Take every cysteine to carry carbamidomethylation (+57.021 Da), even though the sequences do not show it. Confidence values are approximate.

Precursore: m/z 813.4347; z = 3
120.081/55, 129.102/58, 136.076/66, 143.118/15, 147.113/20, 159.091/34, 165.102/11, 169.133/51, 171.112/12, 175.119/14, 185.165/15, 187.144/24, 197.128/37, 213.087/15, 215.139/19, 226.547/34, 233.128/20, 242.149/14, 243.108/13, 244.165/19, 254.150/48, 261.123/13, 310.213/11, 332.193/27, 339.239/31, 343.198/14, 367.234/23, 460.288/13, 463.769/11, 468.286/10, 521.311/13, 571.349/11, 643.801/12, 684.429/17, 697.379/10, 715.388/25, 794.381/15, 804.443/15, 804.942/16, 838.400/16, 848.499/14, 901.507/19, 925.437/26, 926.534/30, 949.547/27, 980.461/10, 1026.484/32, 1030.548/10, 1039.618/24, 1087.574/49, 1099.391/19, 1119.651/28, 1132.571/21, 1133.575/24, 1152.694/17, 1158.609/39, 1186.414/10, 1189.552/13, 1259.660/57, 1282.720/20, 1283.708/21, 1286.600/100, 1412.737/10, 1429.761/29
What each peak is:
| m/z | ion |
|---|---|
| 175.119 | y1 +R |
| 838.400 | y7 |
| 925.437 | y8 +S |
| 1026.484 | y9 +T |
| 1189.552 | y10 +Y |
| 1286.600 | y11 +P |
| 643.801 | y11^2+ |
| 571.349 | b5 |
| 684.429 | b6 +I |
| 926.534 | b8 +NQ |
| 463.769 | b8^2+ |
| 1039.618 | b9 +L |
| 1152.694 | b10 +L |
| 136.076 | imm. Y |
Leading candidate: KISELINQLLPYTSGENYSIR
Confidence: 99%
Elemental formula: C109H176N28O35
Precursor mass error: -1.2 ppm
Backbone bonds with an ion: 10 of 20
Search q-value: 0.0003
Species: Fervidobacterium pennivorans
Apparently also in the isolation window: TIQYGITGYIILGGR, 2+, precursor 812.96. Ions: b2 215.139, b3 343.198, y8 848.499, y9 949.547, y11 1119.651, y12 1282.720

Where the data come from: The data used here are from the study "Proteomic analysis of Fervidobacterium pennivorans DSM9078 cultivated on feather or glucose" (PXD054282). The biological material was derived from Fervidobacterium pennivorans DSM 9078. Recorded for this sample: strain: DSM 9078; genome: CP003260. Peptides were produced with trypsin as the protease. Recorded on Orbitrap Exploris 480.